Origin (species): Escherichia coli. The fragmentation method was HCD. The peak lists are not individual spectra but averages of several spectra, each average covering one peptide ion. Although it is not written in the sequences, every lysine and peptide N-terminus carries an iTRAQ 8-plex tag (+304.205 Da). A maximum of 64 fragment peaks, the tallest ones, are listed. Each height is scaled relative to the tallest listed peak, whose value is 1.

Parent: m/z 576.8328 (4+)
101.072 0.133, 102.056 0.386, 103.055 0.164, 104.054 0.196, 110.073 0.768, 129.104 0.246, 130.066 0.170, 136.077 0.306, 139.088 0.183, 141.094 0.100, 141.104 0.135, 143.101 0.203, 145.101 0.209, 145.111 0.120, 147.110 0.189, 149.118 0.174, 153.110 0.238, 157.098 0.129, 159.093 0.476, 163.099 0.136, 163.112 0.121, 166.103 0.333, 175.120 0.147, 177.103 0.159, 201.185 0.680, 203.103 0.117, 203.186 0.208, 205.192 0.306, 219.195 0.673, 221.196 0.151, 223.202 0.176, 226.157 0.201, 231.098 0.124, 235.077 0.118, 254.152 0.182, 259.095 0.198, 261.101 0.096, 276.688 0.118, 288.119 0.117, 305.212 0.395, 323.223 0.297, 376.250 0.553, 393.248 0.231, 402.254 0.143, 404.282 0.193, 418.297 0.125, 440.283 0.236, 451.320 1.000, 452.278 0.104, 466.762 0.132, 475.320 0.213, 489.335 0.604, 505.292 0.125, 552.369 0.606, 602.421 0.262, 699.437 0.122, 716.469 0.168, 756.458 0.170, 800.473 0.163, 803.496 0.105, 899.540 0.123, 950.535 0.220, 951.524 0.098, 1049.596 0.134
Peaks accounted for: 451.320 y1, 552.369 y2, 276.688 y2^2, 699.437 y3, 756.458 y4, 376.250 b1, 489.335 b2, 602.421 b3, 716.469 b4, 803.496 b5, 950.535 b6, 1049.596 b7, 288.119 int TEG, 102.056 immonium E, 104.054 immonium M, 305.212 whole tag, 951.524 b6 M+1
Candidates:
#1 ALLNSM[Oxidation]VIGVTEGFTK 99%
Molecular formula: C89[13C]14H174N24[15N]2O30S | Monoisotopic mass: 2303.3020 Da | Explained intensity: 34% | Bonds covered: 11 of 15 | Protein match: Large ribosomal subunit protein uL6 (rplF, P0AG55) | Protein's organism: Escherichia coli | Residues whose order the peaks leave open: I8-E12